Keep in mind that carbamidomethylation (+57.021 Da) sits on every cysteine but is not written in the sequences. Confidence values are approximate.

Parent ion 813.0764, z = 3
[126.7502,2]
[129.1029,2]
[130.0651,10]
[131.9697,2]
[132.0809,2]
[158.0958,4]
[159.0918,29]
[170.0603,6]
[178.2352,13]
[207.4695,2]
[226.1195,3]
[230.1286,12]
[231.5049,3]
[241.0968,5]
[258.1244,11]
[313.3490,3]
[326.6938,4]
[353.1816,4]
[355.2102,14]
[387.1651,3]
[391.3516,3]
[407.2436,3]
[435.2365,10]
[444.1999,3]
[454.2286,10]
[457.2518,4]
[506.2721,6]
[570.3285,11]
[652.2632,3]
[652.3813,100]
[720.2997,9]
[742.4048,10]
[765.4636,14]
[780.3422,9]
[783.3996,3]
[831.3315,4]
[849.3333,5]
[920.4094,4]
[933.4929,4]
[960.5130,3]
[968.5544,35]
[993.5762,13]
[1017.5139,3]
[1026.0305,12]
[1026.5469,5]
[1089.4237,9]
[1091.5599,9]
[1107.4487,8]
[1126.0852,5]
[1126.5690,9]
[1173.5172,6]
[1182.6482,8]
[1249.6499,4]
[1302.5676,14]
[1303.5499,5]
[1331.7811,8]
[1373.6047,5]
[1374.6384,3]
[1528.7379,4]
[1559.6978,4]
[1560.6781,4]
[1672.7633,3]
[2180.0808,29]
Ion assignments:
355.2102 → y3 +HAK
652.3813 → y6 +PSL
326.6938 → y6^2
765.4636 → y7 +I
993.5762 → y9 +DL
1331.7811 → y12 +PQL
1026.0305 → y18^2
2180.0808 → y19 +E
1126.0852 → y20^2 +A
258.1244 → b2 +WA
387.1651 → b3 +E
720.2997 → b6 +GEF
1559.6978 → b13
780.3422 → b13^2
1672.7633 → b14 +L
129.1029 → y1-H2O
1017.5139 → y18-NH3^2
1089.4237 → b9-NH3
230.1286 → a2
226.1195 → internal-PQ
435.2365 → internal-PSLH
454.2286 → internal-DPQL
506.2721 → internal-PSLHA
159.0918 → imm. W
Suggested sequence: WAEGEFRDDPQLDLIPSLHAK (prob. 0.99)
Monoisotopic mass: 2436.2074 Da; Error: -0.0 ppm; Bonds covered: 10 of 20; Protein match: Signal transducing adapter molecule 1 (LOC113493098, A0A7E5VEJ8); Position in protein: 116-136; Organism: Trichoplusia ni; Observed mass: 2436.207 Da; Stretches of unproven order: G4-F6, R7-D9, P10-L12, P16-L18, H19-K21

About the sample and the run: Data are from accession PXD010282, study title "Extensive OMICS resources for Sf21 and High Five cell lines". The study's record names Spodoptera frugiperda and Trichoplusia ni. Conditions of this sample: strain: High Five; material: cells; extract: tryptic peptides, high pH reversed-phase prefractionated; method: MaxQuant Andromeda peak list, HCD FTMS. The protease used was trypsin. Fragments with a clear isotope pattern were recalculated as singly charged ions.